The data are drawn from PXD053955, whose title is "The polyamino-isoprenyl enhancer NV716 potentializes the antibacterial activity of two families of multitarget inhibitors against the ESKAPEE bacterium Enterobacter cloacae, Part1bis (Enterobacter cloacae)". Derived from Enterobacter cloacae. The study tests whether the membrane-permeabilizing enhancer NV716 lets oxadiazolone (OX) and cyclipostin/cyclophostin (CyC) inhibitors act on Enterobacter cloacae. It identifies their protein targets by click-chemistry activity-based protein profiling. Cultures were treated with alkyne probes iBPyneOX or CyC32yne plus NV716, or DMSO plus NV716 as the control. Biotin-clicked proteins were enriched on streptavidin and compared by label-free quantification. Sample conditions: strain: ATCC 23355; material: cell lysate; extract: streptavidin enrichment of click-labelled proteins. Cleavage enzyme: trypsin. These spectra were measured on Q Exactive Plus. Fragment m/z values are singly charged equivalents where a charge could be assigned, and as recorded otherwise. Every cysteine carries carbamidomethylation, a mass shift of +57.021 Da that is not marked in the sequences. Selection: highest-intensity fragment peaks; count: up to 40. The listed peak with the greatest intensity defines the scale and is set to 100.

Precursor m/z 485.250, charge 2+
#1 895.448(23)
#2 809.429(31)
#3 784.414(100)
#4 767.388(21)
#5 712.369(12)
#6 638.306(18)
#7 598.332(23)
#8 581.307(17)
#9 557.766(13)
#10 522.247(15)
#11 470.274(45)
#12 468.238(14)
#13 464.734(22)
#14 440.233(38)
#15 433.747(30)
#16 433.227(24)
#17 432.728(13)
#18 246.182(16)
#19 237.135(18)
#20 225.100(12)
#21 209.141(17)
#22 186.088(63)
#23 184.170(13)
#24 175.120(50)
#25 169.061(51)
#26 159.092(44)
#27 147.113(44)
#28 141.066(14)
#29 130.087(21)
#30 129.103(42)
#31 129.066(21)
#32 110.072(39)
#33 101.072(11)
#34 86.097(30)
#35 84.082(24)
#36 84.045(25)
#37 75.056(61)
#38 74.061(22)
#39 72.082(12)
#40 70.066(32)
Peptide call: GQWQSHVK
Confidence: 0.99
Modifications: none
Chemical formula: C43H64N14O12
Matched intensity: 59%
Bond coverage: 5 of 7
Neutral mass: 968.485 Da
Peak identities:
mz,ion
72.08,imm. V
84.05,imm. Q-NH3
84.08,imm. K-NH3
101.07,imm. Q
110.07,imm. H
129.10,y1-H2O
130.09,y1-NH3
147.11,y1
159.09,imm. W
169.06,b2-NH3
186.09,b2
209.14,internal-HV-CO
225.10,internal-SH
237.14,internal-HV
246.18,y2
470.27,y4
581.31,y5-NH3
598.33,y5
767.39,y6-NH3
784.41,y6
895.45,y7-NH3